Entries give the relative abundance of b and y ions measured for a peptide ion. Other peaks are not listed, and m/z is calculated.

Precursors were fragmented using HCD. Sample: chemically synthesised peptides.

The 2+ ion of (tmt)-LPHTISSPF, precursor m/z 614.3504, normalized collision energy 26
166.086 2 y1
263.139 100 y2
339.710 23 b4^2+
343.254 7 b1
350.171 15 y3
396.252 19 b5^2+
437.203 4 y4
439.768 14 b6^2+
483.285 21 b7^2+
550.287 2 y5
577.366 11 b3
678.414 11 b4
791.498 27 b5
878.530 24 b6
885.446 4 y8
965.562 66 b7

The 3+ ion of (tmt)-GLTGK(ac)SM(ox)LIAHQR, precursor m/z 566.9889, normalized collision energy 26
175.119 16 y1
220.622 11 y3^2+
256.140 13 y4^2+
303.178 26 y2
312.682 12 y5^2+
364.729 28 b5^2+
369.224 8 y6^2+
408.245 29 b6^2+
440.236 35 y3
442.742 13 y7^2+
481.763 34 b7^2+
486.258 33 y8^2+
501.323 7 b3
511.274 100 y4
538.305 27 b8^2+
558.345 13 b4
571.311 7 y9^2+
594.847 9 b9^2+
624.358 81 y5
630.365 4 b10^2+
650.346 5 y11^2+
698.895 8 b11^2+
728.450 44 b5
737.442 41 y6
762.924 9 b12^2+
815.482 19 b6
884.477 8 y7
962.518 18 b7
971.509 11 y8
1075.602 11 b8

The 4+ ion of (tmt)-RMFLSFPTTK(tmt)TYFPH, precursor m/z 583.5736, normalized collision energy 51
156.077 100 y1
193.639 8 b1^2+
253.130 20 y2
259.160 4 b2^2+
332.694 8 b3^2+
386.271 10 b1
389.236 6 b4^2+
432.752 24 b5^2+
506.286 14 b6^2+
517.312 2 b2
554.812 2 b7^2+
556.662 2 b10^3+
605.336 2 b8^2+
664.380 4 b3
777.464 4 b4
834.489 3 b10^2+
864.496 8 b5
966.544 3 b12^2+
1011.565 4 b6

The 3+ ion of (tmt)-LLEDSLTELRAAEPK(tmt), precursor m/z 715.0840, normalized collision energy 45
237.168 3 y2^2+
343.254 66 b1
376.276 35 y1
450.777 2 y6^2+
456.338 32 b2
473.328 100 y2
507.319 18 y7^2+
585.381 21 b3
602.371 9 y3
673.408 14 y4
678.906 2 y10^2+
700.408 64 b4
722.422 12 y11^2+
744.445 18 y5
771.440 4 b12^2+
779.936 3 y12^2+
787.440 43 b5
844.457 4 y13^2+
884.488 5 b14^2+
900.546 18 y6
900.999 6 y14^2+
1001.572 11 b7
1130.614 12 b8
1243.698 7 b9

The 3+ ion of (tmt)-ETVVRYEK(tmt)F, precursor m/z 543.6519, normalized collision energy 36
166.086 7 y1
359.213 24 b1
407.753 34 b5^2+
460.260 50 b2
486.279 6 y5^2+
489.285 5 b6^2+
523.344 60 y2
535.813 6 y6^2+
553.806 26 b7^2+
559.329 100 b3
585.348 8 y7^2+
635.871 38 y8^2+
652.387 32 y3
658.397 25 b4
815.450 44 y4
971.551 1 y5
1106.604 3 b7

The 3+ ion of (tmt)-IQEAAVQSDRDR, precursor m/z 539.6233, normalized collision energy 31
175.119 36 y1
223.627 44 y3^2+
343.254 4 b1
388.686 4 y6^2+
471.313 6 b2
509.257 24 y9^2+
573.779 2 y10^2+
600.355 20 b3
637.808 16 y11^2+
648.306 4 y5
671.393 16 b4
721.875 100 b11^2+
742.430 38 b5
776.365 2 y6
841.498 12 b6
1171.616 12 b9

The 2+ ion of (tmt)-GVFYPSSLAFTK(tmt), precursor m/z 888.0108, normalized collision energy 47
287.192 94 b1
376.276 22 y1
386.260 100 b2
477.323 15 y2
533.328 54 b3
624.392 8 y3
695.429 6 y4
696.392 17 b4
880.477 2 b6
895.545 1 y6
967.509 2 b7
1079.630 2 y8